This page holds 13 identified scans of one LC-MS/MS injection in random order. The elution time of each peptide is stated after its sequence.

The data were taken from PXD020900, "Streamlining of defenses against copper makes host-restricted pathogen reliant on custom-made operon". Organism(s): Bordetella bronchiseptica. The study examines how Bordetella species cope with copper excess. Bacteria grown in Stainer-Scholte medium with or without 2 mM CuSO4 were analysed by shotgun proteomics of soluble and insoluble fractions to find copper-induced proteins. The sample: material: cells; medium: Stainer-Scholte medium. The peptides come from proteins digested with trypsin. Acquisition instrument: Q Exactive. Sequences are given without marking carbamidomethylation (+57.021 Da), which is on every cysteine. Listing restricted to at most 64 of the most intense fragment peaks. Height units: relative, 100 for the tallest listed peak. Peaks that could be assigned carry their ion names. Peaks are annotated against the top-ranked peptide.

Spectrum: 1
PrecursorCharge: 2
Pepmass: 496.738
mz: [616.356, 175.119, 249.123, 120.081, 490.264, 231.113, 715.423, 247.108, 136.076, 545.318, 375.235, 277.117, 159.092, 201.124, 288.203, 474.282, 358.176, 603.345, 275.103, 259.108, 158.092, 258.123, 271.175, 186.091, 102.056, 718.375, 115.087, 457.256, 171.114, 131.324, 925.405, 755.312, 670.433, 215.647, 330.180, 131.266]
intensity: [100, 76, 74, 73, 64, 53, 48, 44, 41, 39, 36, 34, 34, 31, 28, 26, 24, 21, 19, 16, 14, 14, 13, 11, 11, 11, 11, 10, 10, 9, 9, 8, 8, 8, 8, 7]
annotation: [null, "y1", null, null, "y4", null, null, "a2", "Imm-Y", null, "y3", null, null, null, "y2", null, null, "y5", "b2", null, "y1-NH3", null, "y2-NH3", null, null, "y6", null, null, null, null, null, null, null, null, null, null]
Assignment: [Gln->pyro-Glu]-QYDLDSLR
Est. probability: 0.99
Probable co-eluting peptide: EFVAAWLR/2 at m/z 496.27, with b2 277.117, y3 474.282, y4 545.318, y5 616.356, y6 715.423
Retention time: 171.2 min

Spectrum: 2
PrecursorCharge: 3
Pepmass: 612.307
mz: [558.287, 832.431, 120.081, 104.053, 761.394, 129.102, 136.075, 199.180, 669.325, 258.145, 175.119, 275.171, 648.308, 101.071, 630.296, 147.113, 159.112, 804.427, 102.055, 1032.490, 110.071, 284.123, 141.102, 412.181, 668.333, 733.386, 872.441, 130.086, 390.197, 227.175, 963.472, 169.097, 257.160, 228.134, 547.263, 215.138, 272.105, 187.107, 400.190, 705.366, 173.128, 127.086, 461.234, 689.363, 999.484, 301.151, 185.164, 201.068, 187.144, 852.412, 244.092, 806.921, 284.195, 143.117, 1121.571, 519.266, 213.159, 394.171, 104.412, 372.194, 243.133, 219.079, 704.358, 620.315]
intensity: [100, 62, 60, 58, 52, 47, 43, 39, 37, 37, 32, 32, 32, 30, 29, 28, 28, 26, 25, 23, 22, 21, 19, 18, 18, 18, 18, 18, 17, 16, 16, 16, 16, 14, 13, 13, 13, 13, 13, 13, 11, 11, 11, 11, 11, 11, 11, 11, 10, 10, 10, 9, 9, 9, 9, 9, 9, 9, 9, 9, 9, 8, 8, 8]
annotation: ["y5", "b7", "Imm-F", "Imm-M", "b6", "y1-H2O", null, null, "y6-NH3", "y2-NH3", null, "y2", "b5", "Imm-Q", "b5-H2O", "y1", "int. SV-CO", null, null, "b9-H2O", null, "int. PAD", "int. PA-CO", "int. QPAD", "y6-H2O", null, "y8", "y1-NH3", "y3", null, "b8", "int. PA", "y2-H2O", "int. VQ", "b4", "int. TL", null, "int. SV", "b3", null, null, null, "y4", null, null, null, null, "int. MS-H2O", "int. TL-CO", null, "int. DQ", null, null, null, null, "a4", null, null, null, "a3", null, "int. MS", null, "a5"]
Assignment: RDQFTLAMSVQPADQK
Est. probability: 0.99
Retention time: 132.4 min

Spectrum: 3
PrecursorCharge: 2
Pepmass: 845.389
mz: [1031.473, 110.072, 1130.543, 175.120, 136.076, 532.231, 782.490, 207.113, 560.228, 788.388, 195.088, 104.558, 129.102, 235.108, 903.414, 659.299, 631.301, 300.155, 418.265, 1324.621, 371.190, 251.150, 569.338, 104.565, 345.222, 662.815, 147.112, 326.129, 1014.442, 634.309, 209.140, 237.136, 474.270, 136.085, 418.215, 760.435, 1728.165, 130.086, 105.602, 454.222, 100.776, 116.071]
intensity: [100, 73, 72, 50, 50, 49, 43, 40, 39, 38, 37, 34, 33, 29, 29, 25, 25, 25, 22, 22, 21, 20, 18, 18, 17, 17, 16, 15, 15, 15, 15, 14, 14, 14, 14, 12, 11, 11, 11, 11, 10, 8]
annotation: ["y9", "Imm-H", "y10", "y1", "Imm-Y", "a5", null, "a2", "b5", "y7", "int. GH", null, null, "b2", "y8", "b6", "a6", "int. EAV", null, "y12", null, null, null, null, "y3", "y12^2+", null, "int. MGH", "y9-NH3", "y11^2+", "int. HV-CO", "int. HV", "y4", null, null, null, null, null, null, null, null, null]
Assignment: AYMGHVQDNAEEAVR
Est. probability: 0.99
Retention time: 77.7 min

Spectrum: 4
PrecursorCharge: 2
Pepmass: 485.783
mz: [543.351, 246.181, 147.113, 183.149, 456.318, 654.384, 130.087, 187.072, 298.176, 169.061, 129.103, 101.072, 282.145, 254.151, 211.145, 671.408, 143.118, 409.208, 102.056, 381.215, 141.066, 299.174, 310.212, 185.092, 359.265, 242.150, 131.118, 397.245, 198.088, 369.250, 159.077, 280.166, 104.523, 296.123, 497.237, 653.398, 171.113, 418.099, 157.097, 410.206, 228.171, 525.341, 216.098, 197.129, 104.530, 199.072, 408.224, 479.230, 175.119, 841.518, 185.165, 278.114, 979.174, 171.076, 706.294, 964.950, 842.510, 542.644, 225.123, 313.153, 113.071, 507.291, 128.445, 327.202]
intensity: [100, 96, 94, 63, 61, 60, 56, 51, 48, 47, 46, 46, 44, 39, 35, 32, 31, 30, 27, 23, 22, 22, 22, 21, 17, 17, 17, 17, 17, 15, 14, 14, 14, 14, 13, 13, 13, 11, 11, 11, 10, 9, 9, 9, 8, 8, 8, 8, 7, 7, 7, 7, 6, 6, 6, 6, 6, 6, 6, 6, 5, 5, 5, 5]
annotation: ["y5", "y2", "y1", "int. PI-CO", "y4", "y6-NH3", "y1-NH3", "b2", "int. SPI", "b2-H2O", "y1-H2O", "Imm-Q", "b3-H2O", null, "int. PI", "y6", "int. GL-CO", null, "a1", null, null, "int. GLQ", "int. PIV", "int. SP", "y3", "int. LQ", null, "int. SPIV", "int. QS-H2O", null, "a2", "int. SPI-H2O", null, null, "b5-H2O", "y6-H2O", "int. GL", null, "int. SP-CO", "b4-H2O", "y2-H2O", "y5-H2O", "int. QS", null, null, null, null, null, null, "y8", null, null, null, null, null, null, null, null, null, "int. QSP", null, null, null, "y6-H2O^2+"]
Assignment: EGLQSPIVK
Est. probability: 0.99
Retention time: 89.0 min

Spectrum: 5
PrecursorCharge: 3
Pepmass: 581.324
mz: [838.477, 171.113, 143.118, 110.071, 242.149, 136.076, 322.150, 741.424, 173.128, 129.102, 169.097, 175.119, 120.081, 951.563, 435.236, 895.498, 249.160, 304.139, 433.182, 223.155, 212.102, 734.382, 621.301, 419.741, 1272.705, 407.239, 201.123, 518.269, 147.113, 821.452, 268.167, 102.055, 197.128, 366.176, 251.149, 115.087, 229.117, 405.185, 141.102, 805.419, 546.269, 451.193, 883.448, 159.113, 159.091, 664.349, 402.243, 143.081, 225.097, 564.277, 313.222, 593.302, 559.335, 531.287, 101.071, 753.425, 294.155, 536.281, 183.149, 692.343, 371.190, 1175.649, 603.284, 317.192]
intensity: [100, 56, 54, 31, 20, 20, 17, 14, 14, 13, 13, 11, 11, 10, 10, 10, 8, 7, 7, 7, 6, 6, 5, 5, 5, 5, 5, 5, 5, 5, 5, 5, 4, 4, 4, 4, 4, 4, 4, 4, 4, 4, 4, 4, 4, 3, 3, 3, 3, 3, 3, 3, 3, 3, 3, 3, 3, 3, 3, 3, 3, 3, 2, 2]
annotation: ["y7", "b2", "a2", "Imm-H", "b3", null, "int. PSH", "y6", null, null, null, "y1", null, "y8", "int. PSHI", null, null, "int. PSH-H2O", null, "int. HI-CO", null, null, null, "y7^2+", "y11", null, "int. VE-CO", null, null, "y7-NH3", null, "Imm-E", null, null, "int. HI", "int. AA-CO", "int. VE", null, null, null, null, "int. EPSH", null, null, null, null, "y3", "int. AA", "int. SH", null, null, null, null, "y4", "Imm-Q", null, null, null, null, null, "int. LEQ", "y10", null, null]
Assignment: VAAVEPSHIPPLEQVR
Est. probability: 0.99
Retention time: 132.0 min

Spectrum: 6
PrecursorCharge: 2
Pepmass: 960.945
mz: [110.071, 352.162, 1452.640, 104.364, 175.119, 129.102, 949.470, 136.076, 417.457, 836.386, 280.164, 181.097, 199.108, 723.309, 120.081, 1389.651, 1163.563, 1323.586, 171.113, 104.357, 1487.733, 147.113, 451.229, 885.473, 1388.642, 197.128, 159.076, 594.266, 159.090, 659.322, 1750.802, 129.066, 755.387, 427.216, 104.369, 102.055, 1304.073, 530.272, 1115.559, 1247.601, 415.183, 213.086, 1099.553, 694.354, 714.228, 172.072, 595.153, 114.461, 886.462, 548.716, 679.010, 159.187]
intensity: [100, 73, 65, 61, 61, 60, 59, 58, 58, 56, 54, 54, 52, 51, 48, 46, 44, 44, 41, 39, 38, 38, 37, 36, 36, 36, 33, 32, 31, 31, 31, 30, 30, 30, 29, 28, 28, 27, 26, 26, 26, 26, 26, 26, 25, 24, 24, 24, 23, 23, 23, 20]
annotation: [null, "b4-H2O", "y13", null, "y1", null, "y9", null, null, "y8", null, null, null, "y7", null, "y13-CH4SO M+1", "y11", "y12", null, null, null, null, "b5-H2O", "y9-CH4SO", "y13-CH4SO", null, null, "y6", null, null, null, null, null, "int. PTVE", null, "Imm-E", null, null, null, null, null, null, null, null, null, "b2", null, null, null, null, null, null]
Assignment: GNPTVECDVLLESGAM[Oxidation]GR
Est. probability: 0.99
Retention time: 151.9 min

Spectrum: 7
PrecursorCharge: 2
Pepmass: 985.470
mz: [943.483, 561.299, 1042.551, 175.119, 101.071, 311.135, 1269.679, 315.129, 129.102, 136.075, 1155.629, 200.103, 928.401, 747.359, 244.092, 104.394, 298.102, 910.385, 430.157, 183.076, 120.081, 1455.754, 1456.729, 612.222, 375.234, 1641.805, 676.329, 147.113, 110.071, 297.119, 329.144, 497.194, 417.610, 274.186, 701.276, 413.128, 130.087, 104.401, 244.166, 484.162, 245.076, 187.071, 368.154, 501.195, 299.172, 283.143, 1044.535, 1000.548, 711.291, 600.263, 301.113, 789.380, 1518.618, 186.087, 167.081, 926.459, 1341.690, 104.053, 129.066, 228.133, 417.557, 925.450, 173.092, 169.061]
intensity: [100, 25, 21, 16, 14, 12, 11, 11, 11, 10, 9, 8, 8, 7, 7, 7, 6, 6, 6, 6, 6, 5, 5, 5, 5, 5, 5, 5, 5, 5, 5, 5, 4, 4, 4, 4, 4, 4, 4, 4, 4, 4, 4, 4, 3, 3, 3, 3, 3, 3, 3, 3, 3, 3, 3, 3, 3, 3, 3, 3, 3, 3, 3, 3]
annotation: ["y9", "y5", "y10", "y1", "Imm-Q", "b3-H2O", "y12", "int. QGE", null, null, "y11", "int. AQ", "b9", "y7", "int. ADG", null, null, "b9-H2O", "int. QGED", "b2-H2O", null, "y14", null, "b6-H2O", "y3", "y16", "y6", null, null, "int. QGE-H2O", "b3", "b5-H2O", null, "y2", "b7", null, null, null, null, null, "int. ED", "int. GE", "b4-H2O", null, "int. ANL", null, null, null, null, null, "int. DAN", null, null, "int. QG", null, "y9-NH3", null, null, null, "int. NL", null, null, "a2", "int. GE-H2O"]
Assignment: EAQGEDANLVPVADGETVR
Est. probability: 0.90
Retention time: 141.2 min

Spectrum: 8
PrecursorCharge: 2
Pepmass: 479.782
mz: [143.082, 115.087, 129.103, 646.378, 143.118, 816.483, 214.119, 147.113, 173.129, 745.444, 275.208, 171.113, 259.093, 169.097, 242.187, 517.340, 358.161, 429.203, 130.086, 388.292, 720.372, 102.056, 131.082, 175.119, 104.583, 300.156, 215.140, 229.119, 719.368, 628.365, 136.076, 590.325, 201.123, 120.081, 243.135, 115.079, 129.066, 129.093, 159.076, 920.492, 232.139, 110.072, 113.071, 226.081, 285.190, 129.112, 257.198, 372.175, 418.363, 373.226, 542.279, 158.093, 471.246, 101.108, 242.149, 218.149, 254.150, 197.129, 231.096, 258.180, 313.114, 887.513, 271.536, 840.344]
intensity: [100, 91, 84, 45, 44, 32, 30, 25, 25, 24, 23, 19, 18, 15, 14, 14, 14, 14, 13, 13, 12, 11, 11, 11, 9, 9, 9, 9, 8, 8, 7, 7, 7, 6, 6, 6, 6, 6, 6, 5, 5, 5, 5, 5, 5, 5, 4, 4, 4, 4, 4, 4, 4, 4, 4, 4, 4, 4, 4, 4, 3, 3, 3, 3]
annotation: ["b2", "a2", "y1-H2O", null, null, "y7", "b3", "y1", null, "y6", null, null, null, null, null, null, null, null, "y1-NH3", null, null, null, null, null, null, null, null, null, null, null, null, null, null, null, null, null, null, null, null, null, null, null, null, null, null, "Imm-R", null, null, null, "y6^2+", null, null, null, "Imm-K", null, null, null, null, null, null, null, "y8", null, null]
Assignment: AAARKAWGK
Est. probability: 0.95
Retention time: 67.8 min

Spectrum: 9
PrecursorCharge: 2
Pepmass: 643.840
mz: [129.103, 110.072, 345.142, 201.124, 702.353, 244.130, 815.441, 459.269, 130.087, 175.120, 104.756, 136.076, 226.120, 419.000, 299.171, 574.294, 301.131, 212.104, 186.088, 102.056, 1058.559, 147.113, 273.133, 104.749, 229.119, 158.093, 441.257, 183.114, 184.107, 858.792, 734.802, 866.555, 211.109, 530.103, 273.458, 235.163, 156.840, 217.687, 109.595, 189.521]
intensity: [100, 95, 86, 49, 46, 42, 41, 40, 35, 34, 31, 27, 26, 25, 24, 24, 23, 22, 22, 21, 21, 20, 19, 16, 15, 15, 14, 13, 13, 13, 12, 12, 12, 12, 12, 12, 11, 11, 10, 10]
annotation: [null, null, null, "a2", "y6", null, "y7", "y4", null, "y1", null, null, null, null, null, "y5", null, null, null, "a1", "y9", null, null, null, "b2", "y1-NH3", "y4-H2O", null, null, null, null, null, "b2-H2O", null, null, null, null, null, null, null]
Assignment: EVDKLQDQGVR
Est. probability: 0.99
Retention time: 47.3 min

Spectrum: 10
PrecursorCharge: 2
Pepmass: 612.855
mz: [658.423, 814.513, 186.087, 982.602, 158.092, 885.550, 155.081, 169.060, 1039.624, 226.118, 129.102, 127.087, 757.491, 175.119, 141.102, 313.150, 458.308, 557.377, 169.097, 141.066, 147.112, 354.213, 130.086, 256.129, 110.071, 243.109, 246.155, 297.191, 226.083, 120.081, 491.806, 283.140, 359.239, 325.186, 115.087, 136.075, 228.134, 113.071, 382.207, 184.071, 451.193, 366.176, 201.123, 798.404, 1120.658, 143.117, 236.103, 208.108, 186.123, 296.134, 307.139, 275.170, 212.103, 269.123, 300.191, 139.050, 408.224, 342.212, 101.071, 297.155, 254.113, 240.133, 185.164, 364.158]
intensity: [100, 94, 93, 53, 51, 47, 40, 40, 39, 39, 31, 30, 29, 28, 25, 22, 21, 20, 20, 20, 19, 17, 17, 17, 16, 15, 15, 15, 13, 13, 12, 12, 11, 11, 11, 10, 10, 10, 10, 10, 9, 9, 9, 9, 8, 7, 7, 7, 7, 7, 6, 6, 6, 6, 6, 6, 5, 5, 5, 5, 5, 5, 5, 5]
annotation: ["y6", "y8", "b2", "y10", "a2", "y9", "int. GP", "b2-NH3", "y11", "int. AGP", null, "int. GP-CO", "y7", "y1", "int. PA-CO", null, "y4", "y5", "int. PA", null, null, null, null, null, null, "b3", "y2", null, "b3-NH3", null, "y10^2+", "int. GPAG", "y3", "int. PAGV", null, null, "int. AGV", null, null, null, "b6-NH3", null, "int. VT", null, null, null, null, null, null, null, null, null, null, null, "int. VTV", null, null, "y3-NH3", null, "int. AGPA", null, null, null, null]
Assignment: NAGPAGVTVVIAR
Est. probability: 0.99
Retention time: 124.5 min

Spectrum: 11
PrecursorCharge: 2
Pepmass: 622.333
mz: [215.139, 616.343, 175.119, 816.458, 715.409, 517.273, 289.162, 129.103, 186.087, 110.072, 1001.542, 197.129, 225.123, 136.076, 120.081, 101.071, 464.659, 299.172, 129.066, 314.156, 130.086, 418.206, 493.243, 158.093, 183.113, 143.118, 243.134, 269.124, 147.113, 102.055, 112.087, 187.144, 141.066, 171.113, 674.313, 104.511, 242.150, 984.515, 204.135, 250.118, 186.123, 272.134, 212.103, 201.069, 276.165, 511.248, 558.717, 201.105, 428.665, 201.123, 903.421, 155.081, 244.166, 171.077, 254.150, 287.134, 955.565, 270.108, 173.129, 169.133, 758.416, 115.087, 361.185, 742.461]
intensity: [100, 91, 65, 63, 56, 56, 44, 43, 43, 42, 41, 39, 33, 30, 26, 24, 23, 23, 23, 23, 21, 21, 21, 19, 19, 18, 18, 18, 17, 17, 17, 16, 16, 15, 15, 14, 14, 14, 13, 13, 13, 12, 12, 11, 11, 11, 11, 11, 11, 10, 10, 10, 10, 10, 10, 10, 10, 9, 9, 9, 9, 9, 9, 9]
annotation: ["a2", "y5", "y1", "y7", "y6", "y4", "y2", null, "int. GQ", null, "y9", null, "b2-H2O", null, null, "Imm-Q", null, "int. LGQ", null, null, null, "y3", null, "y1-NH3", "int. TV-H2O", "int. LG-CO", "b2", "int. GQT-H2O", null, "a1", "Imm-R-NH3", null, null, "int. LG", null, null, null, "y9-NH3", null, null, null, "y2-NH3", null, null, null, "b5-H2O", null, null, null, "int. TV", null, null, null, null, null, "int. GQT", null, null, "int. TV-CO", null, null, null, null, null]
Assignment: ELGQTVVVENR
Est. probability: 0.99
Retention time: 90.2 min

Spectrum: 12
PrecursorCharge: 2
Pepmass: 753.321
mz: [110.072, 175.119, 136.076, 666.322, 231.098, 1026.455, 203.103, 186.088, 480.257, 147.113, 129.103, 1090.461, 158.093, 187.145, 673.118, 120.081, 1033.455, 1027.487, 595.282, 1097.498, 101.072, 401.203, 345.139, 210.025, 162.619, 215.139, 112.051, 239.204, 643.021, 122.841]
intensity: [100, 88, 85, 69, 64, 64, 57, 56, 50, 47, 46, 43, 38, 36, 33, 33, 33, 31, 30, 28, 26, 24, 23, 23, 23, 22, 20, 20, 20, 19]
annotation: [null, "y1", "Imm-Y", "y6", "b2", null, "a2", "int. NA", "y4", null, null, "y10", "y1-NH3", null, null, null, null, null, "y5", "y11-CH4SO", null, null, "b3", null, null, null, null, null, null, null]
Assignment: TENAGGYM[Oxidation]ADAYAR
Est. probability: 0.99
Retention time: 71.7 min

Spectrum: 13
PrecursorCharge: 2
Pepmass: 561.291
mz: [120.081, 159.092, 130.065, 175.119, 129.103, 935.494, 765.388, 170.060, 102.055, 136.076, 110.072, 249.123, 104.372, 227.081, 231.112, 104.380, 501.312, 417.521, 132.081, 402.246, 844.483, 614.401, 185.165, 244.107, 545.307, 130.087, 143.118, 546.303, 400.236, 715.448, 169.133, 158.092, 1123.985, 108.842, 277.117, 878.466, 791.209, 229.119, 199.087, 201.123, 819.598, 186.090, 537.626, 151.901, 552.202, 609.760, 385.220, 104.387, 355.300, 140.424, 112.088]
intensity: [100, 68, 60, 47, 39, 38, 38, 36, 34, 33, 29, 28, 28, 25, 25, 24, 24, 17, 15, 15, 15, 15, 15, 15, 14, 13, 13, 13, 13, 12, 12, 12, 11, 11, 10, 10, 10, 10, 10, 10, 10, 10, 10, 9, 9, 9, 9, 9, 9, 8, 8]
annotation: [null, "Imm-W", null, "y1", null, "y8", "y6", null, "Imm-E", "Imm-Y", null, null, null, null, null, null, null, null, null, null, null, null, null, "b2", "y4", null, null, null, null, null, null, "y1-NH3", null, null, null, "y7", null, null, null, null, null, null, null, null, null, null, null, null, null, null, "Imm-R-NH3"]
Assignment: WGLGYEQLR
Est. probability: 0.99
Retention time: 148.9 min